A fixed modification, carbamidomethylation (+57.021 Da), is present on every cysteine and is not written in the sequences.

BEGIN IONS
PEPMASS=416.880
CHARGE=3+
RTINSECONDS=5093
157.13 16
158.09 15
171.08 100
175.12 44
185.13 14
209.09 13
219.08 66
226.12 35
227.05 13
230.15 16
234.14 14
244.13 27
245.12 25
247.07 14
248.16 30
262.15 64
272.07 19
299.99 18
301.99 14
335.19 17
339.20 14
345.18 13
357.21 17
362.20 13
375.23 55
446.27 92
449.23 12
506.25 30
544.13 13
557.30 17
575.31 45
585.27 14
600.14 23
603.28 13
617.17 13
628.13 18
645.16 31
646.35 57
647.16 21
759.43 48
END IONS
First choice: DMDKLAEALSR 0.99
PTMs: none | Intensity explained: 57% | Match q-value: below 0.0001 | Taxon: Ruegeria pomeroyi
Assigned peaks: 446.27 is y_4+ | 219.08 is a_2+ | 262.15 is y_2+ | 646.35 is y_6+ | 375.23 is y_3+ | 759.43 is y_7+ | 575.31 is y_5+ | 175.12 is y_1+ | 244.13 is internal-DK | 245.12 is y_2-NH3+ | 357.21 is internal-DKL | 557.30 is y_5-H2O+ | 157.13 is internal-LA-CO | 158.09 is y_1-NH3+ | 247.07 is b_2+ | 585.27 is b_5-H2O+ | 185.13 is internal-LA | 603.28 is b_5+

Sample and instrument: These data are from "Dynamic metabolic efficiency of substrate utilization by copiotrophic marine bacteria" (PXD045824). Species in the dataset: Alteromonas macleodii and Ruegeria pomeroyi DSS-3. Digest: trypsin. MS used: Orbitrap Fusion.